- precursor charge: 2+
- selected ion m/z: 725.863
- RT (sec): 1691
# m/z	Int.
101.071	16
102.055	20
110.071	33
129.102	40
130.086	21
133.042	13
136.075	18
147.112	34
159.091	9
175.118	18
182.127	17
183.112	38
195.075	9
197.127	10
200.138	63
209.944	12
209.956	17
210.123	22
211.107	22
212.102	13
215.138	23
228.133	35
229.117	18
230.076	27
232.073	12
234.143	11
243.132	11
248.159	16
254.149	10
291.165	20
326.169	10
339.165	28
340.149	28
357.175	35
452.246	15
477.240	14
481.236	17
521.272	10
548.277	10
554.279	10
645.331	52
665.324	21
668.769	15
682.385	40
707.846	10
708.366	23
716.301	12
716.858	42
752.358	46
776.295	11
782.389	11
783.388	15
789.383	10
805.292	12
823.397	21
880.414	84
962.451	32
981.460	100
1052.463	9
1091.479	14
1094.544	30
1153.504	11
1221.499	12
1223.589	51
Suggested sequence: QVELTGASGSC[Carbamidomethyl]ITK
Estimated confidence: 99%
Formula: C59H103N17O23S; Share of listed intensity explained: 59%; Bonds covered: 10 of 13; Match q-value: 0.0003; Order not fixed by the main ion series: Q1-V2, G9-S10, C11-I12
Marked peaks: 101.07 a1, 102.06 imm(E), 129.10 y1-H2O, 130.09 y1-NH3, 133.04 imm(C(cam)), 147.11 y1, 197.13 internal LT-H2O, 200.14 a2, 210.12 b2-H2O, 211.11 b2-NH3, 215.14 internal LT, 228.13 b2, 229.12 internal VE, 243.13 internal EL, 248.16 y2, 339.17 b3-H2O, 340.15 b3-NH3, 357.18 b3, 452.25 b4-H2O, 521.27 y4, 554.28 b5-NH3, 665.32 y6, 716.86 precursor-H2O^2+, 752.36 y7, 823.40 y8, 880.41 y9, 981.46 y10, 1094.54 y11, 1223.59 y12

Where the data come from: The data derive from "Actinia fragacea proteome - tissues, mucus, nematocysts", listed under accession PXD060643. Sample: Actinia fragacea. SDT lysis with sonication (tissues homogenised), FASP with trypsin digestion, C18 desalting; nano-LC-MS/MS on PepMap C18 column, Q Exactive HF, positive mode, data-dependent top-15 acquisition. Protease for the digest: trypsin. Mass spectrometer: Q Exactive HF. Fragmentation method: HCD.